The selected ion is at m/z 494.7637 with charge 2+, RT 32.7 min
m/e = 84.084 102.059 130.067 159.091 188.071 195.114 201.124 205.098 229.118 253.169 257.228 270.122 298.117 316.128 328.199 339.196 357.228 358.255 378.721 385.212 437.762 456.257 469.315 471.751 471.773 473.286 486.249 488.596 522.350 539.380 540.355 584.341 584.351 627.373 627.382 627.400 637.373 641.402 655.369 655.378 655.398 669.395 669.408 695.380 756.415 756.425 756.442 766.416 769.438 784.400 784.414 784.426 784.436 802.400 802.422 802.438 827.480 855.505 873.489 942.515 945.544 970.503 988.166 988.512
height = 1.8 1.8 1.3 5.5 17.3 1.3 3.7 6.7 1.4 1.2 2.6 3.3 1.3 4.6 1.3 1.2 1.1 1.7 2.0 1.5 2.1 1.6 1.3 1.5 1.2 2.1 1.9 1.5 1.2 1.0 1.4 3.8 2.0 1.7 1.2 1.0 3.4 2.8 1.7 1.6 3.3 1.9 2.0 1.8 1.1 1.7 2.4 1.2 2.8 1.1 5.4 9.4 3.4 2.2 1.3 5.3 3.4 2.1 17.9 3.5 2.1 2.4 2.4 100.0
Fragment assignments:
205.098: y1
873.489: y7
229.118: b2
385.212: b3
456.257: b4
584.351: b5
655.398: b6
328.199: b6 2+
784.436: b7
316.128: y2-H2O
637.373: b6-H2O
766.416: b7-H2O
201.124: a2
357.228: a3
756.442: a7
486.249: precursor-NH3 2+
159.091: Imm-W
Top hit: DLRAKAEW
Conf.: 99%
Modified residues: none
Molecular formula: C44H69N13O13
Calculated mass: 987.5138 Da
Backbone bonds with an ion: 7 of 7
Protein match: WD repeat-containing protein 26 (WDR26, Q9H7D7)
Measured neutral mass: 987.513 Da
Residues whose order the peaks leave open: none

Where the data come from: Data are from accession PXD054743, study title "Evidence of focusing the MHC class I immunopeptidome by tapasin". Species of origin: Homo sapiens. Recorded for this sample: strain: LCL 721.220; material: B-lymphoblast cell line; genotype: HLA-B*44:02 with tapasin; extract: MHC class I immunoaffinity purified peptides, acid eluted; fraction: 3. The peptides were measured without protease digestion. The peptides were measured on TripleTOF 5600.